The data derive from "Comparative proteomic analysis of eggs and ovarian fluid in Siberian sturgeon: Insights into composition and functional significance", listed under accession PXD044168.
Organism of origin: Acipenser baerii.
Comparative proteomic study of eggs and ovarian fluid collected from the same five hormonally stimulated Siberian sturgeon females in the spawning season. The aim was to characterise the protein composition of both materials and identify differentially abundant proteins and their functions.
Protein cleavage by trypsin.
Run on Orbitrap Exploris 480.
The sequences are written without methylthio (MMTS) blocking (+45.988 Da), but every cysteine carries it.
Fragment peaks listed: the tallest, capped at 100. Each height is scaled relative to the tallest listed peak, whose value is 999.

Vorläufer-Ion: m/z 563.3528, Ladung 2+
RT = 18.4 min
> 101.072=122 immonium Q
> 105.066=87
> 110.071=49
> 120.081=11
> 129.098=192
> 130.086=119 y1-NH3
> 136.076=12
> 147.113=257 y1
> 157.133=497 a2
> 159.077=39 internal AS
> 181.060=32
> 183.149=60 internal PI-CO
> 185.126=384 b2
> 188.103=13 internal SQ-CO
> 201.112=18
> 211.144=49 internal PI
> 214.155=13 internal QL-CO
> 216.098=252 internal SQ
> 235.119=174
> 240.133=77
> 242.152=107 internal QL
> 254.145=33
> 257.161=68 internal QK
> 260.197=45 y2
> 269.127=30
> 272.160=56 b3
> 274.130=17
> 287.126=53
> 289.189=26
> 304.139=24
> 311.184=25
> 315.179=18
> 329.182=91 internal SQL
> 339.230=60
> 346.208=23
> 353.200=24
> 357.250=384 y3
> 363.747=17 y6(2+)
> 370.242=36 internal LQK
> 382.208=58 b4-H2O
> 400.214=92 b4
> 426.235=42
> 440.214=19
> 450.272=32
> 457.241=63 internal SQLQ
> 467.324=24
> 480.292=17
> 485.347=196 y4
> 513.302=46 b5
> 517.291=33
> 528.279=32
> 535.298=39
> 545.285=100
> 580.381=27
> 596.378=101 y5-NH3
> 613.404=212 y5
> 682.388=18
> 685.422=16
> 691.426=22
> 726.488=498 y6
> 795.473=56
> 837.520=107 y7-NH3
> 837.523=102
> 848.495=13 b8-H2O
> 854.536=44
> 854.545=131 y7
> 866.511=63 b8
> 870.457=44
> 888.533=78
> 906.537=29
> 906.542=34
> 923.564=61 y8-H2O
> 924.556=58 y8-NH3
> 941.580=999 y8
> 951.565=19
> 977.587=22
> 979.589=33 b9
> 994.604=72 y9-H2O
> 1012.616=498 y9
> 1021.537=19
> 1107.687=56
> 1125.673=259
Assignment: LASQLQKPIK
Match probability: 99%
Modifications: none | Calculated monoisotopic mass: 1124.6917 Da | Error: -0.6 ppm | Intensity explained: 73% | Bonds covered: 9 of 9 | Precursor neutral mass: 1124.691 Da | Cleavage: one end was not made by the enzyme